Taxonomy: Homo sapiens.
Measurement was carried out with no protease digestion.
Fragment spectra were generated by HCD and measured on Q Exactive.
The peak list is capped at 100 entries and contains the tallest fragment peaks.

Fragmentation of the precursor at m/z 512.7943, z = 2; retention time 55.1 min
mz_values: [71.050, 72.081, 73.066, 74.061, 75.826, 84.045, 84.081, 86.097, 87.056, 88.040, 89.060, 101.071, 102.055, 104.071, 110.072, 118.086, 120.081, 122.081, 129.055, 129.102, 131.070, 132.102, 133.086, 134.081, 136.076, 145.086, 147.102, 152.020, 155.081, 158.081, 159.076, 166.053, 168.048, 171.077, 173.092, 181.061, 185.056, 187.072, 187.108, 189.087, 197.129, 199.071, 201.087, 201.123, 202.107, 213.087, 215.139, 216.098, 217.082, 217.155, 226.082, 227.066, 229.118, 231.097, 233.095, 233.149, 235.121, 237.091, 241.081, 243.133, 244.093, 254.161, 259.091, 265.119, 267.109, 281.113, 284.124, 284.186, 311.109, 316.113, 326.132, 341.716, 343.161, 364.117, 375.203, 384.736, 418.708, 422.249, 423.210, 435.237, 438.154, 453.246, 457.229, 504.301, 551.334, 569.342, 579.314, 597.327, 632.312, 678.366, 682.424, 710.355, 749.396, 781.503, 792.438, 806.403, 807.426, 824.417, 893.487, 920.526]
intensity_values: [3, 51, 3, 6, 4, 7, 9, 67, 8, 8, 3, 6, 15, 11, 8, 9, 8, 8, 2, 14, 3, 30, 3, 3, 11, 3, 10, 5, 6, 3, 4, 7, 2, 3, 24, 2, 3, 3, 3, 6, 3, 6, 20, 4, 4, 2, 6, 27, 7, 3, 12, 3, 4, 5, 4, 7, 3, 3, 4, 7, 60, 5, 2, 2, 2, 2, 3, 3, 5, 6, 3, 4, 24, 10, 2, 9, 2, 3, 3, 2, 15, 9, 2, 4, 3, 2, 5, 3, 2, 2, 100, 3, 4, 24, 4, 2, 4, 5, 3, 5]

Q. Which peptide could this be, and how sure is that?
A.
#1 NEVPRPVTL	good, 95%

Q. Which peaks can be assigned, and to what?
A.
ion	m/z
y1	132.102
y2	233.149
y6	682.424
y6++	341.716
b2	244.093
b3	343.161
b7	792.438
b8	893.487
y2-H2O	215.139
y5-H2O++	284.186
b2-H2O	226.082
b2-NH3	227.066
b3-NH3	326.132
a1	87.056
a2	216.098
internal-VP	197.129
internal-VT	201.123
internal-EV	229.118
internal-PR	254.161
immonium V	72.081
immonium T	74.061
immonium E-H2O	84.045
immonium L/I	86.097
immonium E	102.055